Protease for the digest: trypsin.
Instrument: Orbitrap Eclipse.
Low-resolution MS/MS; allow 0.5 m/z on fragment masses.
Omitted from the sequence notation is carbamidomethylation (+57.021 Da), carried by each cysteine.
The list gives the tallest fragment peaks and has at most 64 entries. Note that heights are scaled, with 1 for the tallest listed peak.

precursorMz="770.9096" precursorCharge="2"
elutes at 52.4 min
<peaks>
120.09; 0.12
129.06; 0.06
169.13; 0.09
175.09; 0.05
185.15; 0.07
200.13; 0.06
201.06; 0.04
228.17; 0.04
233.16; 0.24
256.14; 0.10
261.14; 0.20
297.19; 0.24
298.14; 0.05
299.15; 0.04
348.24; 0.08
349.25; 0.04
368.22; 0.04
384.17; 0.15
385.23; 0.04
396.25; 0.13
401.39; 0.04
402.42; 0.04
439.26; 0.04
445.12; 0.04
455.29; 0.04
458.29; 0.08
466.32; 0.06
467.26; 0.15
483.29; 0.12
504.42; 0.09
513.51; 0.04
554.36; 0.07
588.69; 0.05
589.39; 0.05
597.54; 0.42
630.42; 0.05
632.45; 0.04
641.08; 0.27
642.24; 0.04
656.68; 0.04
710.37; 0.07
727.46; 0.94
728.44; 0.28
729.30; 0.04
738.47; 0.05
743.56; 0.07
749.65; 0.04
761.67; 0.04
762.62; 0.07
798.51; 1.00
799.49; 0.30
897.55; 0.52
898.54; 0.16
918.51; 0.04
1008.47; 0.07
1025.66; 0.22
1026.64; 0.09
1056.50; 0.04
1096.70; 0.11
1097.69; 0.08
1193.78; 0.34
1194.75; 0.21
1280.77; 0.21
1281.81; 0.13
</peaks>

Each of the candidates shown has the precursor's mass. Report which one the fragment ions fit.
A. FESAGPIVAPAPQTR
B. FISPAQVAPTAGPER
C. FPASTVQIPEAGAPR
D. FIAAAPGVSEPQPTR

FISPAQVAPTAGPER, choice B. Matched ions (b and y): 3 for A, 18 for B, 3 for C and 5 for D.

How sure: high
Peak annotations: 798.51 y8; 727.46 y7; 897.55 y9; 597.54 y12++; 1193.78 y12; 799.49 y8 isotope; 728.44 y7 isotope; 641.08 y13++; 233.16 a2; 1025.66 y10; 1280.77 y13; 1194.75 y12 isotope; 261.14 b2; 898.54 y9 isotope; 1281.81 y13 isotope; 1096.70 y11; 1026.64 y10 isotope; 504.42 y10-H2O++; 348.24 b3; 458.29 y4; 1097.69 y11 isotope; 743.56 b7; 710.37 y7-NH3; 175.09 y1; 630.42 y6; 513.51 y10++; 401.39 y3